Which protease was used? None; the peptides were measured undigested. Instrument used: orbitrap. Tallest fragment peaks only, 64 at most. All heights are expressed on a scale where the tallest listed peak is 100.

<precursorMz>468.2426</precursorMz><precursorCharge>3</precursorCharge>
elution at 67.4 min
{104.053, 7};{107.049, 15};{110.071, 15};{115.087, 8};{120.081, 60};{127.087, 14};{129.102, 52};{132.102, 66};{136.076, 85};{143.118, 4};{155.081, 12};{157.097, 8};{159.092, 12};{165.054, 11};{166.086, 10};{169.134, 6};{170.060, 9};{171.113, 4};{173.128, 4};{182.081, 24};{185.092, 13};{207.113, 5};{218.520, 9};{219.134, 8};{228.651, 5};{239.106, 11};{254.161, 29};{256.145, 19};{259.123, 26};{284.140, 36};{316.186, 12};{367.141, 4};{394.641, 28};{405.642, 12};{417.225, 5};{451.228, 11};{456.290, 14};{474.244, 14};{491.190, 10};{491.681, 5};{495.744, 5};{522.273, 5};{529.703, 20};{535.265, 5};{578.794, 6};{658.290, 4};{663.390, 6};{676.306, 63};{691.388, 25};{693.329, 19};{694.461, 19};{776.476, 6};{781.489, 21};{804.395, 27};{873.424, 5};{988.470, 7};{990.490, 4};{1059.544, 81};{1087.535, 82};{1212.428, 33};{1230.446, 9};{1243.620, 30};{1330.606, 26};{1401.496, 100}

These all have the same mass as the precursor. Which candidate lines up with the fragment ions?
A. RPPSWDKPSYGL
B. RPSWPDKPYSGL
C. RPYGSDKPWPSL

(C)
The b and y ions that match come to 2 for A, 2 for B and 10 for C.

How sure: 0.99
Fragment annotation: y1 at 132.102 | imm Y at 136.076 | imm W at 159.092 | y2 at 219.134 | b2 at 254.161 | y3 at 316.186 | b3 at 417.225 | b8++ at 451.228 | b4 at 474.244 | b9-H2O++ at 535.265 | b6-H2O at 658.290 | b6 at 676.306 | b7 at 804.395 | b9 at 1087.535